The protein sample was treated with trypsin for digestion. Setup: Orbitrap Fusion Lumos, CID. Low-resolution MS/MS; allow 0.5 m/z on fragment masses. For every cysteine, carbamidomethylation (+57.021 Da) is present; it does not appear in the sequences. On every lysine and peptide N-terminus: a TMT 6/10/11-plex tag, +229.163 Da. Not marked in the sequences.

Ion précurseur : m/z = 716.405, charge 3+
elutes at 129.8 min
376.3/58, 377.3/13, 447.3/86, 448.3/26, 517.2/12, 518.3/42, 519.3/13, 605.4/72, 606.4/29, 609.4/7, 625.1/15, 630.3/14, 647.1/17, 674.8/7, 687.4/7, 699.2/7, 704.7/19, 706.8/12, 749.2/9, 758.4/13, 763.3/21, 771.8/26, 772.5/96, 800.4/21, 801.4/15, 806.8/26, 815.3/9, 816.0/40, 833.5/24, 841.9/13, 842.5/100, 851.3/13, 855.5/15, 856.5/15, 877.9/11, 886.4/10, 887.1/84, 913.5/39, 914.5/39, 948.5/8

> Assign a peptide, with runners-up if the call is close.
{"GGELTLLGTQDDISAAK": "99%"}

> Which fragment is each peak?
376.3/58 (y1), 377.3/13 (y1 isotope), 447.3/86 (y2), 448.3/26 (y2 isotope), 517.2/12 (?), 518.3/42 (y3), 519.3/13 (y3 isotope), 605.4/72 (y4), 606.4/29 (y4 isotope), 609.4/7 (?), 625.1/15 (?), 630.3/14 (?), 647.1/17 (?), 674.8/7 (y11^2), 687.4/7 (b5), 699.2/7 (?), 704.7/19 (?), 706.8/12 (?), 749.2/9 (?), 758.4/13 (?), 763.3/21 (?), 771.8/26 (b13^2), 772.5/96 (?), 800.4/21 (b6), 801.4/15 (?), 806.8/26 (?), 815.3/9 (b14^2), 816.0/40 (?), 833.5/24 (y6), 841.9/13 (b15-18^2), 842.5/100 (?), 851.3/13 (?), 855.5/15 (?), 856.5/15 (?), 877.9/11 (?), 886.4/10 (b16^2), 887.1/84 (?), 913.5/39 (b7), 914.5/39 (?), 948.5/8 (y7)

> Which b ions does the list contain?
b5, b6, b7, b13, b14 and b16.

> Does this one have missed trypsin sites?
Count: 0.

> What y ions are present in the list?
y1, y2, y3, y4, y6, y7 and y11.

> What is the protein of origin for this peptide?
E3 ubiquitin-protein ligase DTX3L (DTX3L, Q8TDB6), residues 338 to 354.